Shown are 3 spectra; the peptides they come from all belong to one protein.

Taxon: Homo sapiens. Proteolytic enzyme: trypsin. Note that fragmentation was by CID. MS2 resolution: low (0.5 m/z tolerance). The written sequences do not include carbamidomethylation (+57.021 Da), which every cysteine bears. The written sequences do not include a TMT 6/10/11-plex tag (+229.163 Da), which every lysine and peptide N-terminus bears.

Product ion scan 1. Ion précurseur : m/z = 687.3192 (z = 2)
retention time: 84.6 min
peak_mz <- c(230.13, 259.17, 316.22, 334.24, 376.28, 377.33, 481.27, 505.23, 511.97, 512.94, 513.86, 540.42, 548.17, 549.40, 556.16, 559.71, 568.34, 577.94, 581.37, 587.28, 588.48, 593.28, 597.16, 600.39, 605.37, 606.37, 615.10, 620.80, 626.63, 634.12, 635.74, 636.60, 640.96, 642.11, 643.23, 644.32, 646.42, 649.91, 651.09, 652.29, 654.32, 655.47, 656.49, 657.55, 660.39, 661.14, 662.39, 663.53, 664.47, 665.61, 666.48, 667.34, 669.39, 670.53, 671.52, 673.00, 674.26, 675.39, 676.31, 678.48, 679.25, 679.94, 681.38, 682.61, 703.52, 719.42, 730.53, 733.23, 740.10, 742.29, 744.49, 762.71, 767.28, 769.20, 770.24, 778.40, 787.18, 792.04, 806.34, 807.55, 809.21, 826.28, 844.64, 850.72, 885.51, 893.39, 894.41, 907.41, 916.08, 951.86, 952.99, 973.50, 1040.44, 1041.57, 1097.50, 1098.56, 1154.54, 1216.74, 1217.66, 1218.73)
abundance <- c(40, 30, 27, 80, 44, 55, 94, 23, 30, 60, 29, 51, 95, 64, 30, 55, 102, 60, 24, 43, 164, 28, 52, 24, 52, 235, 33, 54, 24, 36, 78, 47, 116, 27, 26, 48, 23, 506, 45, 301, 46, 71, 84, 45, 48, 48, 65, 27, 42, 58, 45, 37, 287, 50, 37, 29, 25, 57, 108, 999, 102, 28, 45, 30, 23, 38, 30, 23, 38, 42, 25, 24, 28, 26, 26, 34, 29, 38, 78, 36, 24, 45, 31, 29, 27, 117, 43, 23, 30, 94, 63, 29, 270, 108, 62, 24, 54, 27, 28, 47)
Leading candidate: GGGFGGGSSFGGGSG
P(correct): 0.99
Peaks accounted for:
  678.48 precursor-H2O 2+
  1040.44 b10
  893.39 b9
  1041.57 b10 isotope
  568.34 y7
  548.17 b4
  481.27 y6
  334.24 y5
  806.34 b8
  662.39 b6
  1097.50 b11
  1154.54 b12
  605.37 b5
  644.32 b6-H2O
  826.28 y11
  894.41 b9 isotope
  587.28 b5-H2O
  719.42 b7
  973.50 y12
  663.53 b6 isotope
  1098.56 b11 isotope

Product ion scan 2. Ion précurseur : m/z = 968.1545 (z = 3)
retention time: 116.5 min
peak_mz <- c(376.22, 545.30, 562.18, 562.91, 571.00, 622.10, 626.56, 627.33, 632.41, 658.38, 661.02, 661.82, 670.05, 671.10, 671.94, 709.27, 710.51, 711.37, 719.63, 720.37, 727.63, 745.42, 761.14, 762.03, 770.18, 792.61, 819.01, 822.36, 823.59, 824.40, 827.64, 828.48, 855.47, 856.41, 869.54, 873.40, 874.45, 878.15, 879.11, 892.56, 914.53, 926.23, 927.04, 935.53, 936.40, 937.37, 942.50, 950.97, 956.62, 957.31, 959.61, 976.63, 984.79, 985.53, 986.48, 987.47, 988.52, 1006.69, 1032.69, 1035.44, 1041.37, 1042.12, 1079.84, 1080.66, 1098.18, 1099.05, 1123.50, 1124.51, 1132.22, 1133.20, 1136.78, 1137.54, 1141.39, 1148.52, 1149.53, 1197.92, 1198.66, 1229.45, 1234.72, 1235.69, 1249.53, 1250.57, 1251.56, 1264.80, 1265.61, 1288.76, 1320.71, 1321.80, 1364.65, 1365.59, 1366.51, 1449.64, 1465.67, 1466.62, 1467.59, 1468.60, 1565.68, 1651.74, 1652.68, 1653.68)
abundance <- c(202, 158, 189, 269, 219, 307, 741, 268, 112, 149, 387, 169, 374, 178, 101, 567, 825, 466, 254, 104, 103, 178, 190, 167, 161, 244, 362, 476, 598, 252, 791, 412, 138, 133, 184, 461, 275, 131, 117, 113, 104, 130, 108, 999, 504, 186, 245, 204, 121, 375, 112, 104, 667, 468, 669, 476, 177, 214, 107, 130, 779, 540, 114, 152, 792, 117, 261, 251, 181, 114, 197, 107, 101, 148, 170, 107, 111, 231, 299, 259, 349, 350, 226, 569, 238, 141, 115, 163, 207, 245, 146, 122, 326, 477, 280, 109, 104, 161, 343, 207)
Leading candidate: DAEISQIHQSVTDTNVILSMDNSR
P(correct): 0.99
Peaks accounted for:
  935.53 y8
  827.64 b13 2+
  1041.37 b17 2+
  626.56 b9 2+
  986.48 b7
  984.79 b16 2+
  709.27 y6
  936.40 y8 isotope
  822.36 y7
  987.47 b7 isotope
  873.40 b6
  670.05 b10 2+
  1249.53 y11
  1465.67 y13
  622.10 y5
  874.45 b6 isotope
  1123.50 b8 or y20 2+
  1364.65 y12
  376.22 y3
  1132.22 b19-H2O 2+
  745.42 b5
  1651.74 y15
  770.18 b12 2+
  545.30 b3
  658.38 b4
  1148.52 y10
  855.47 b6-H2O
  878.15 b14 2+
  1079.84 y19 2+
  1141.39 b19 2+

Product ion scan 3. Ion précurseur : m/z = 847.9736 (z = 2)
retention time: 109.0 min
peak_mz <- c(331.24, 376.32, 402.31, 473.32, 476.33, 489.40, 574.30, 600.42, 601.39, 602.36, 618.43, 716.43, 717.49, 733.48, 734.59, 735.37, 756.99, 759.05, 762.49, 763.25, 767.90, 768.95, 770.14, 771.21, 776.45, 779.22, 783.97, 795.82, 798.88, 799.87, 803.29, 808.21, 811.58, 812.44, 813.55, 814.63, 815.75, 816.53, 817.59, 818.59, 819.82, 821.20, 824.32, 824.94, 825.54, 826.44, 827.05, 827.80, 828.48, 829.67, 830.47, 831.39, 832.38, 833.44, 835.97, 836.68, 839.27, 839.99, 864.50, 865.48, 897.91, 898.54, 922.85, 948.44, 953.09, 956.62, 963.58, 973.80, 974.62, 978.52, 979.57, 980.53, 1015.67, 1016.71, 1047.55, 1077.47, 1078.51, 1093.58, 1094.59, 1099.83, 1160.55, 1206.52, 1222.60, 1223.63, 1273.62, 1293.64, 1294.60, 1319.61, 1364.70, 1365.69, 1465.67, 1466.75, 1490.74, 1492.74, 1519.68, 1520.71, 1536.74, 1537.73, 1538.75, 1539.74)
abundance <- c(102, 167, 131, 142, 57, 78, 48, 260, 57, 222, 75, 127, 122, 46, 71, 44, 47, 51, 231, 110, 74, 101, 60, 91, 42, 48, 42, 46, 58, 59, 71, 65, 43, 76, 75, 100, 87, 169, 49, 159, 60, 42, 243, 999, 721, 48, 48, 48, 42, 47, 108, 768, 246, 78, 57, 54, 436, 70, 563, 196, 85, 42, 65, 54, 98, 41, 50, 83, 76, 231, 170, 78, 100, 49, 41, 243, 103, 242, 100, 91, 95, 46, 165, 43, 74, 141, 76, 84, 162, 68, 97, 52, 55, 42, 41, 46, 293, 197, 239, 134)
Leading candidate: TAAENDFVT[Formyl]LK
P(correct): 0.90
Peaks accounted for:
  831.39 b6
  864.50 y5
  839.27 precursor-H2O 2+
  600.42 y3-H2O
  832.38 b6 isotope
  1077.47 b8
  1093.58 y7
  978.52 b7
  602.36 b4
  865.48 y5 isotope
  979.57 y6
  376.32 y1
  1222.60 y8
  1364.70 y10
  473.32 b3
  1293.64 y9
  402.31 b2
  716.43 b5
  717.49 y4
  1078.51 b8 isotope
  331.24 b1
  1094.59 y7 isotope
  1319.61 b10
  489.40 y2
  980.53 y6 isotope
  1294.60 y9 isotope
  618.43 y3
  1365.69 y10 isotope
  574.30 a4
  1206.52 b9
  1223.63 y8 isotope

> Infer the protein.
Keratin, type II cytoskeletal 2 epidermal (KRT2, P35908).

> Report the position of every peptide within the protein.
GGGFGGGSSFGGGSG (93-107), TAAENDFVTLK (276-286), DAEISQIHQSVTDTNVILSMDNSR (318-341).

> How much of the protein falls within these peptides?
They account for 50 of the protein's 639 residues (8%).